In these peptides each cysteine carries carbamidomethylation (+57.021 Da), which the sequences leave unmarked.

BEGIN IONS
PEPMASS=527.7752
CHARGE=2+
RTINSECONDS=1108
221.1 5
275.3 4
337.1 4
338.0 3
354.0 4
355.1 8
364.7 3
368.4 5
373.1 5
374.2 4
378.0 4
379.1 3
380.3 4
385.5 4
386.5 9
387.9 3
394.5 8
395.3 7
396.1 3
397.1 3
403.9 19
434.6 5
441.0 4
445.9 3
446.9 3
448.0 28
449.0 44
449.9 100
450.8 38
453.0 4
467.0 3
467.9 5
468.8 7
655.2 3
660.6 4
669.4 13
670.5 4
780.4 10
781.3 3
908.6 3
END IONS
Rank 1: TFHGHAEKK [90%]
Calculated monoisotopic mass: 1053.5356 Da; Precursor error: +0.3 ppm; Share of listed intensity explained: 19%; Bonds covered: 4 of 8; Protein: Small ribosomal subunit protein uS19 (rpsS, Q6MJ18)
Fragment annotation:
a2 221.1
y2 275.3
b3-18 368.4
b3 or y3-18 386.5
y7(2+) 403.9
y6 669.4
y6 M+1 670.5
b7 780.4
b7 M+1 781.3
b8 908.6

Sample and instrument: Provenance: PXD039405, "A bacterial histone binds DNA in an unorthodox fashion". Sample details: organism: Bdellovibrio bacteriovorus; material: cells; extract: sucrose gradient top fraction (soluble cytosolic proteins); method: LTQ Orbitrap Velos, CID, 120 min stepped gradient. Enzyme: trypsin. The peptide ions were fragmented by CID. The fragment scans are low resolution (about ±0.5 m/z).